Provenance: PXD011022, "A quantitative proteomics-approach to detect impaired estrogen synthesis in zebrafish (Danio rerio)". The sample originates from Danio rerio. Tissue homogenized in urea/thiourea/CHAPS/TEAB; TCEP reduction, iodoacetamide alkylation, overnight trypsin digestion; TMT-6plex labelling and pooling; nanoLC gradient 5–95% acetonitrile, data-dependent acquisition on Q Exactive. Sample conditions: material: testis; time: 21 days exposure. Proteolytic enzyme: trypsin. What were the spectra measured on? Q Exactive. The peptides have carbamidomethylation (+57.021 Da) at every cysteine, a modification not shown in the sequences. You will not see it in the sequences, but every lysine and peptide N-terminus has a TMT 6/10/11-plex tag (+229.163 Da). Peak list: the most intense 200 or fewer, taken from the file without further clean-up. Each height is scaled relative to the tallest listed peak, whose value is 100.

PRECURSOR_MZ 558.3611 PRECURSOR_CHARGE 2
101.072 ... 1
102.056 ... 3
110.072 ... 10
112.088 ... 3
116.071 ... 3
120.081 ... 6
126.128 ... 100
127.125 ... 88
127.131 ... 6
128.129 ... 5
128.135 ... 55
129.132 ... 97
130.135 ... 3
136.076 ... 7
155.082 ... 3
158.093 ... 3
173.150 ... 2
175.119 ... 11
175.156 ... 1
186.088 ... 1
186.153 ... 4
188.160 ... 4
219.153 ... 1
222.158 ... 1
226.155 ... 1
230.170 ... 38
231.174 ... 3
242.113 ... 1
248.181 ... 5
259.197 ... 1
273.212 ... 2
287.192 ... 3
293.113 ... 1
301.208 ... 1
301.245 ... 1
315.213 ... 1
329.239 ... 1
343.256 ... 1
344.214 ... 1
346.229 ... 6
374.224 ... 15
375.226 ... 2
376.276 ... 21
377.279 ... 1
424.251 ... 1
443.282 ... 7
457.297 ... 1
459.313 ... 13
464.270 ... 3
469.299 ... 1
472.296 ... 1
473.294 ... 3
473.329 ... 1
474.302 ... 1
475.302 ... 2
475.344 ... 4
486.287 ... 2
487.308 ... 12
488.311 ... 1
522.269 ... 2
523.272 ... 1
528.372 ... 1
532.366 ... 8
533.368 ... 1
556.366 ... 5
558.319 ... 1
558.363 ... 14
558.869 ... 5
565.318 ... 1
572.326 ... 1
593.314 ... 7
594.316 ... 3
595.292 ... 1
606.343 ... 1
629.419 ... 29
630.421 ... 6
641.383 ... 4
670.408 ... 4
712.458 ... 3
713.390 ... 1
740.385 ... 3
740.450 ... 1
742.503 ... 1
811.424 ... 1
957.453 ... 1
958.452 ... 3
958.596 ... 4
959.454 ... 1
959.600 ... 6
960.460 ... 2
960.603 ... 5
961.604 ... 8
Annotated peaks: 126.128 = tag reporter, 127.125 = tag reporter, 127.131 = tag reporter, 128.129 = tag reporter, 128.135 = tag reporter, 129.132 = tag reporter, 130.135 = tag reporter, 230.170 = intact tag, 231.174 = intact tag iso1, 259.197 = a1, 287.192 = b1, 315.213 = y4++, 346.229 = a2, 374.224 = b2, 375.226 = b2 iso1, 376.276 = y1, 377.279 = y1 iso1, 459.313 = a3, 469.299 = b3-H2O, 475.344 = y2, 487.308 = b3, 488.311 = b3 iso1, 532.366 = y3, 533.368 = y3 iso1, 558.363 = prec++, 558.869 = prec++ iso1, 629.419 = y4, 630.421 = y4 iso1, 641.383 = b5, 712.458 = a6, 740.450 = b6, 742.503 = y5
Top hit: GSLPGVK
Chance of being right: 99%
Alternatives: n/a
PTMs: only the fixed ones
Explained intensity: 77%
Backbone bonds with an ion: 6 of 6
Protein match: Elongation factor 1-beta (eef1b2, Q7ZV16)
Position in protein: 67-73
Organism: Danio rerio
Neutral mass: 1114.708 Da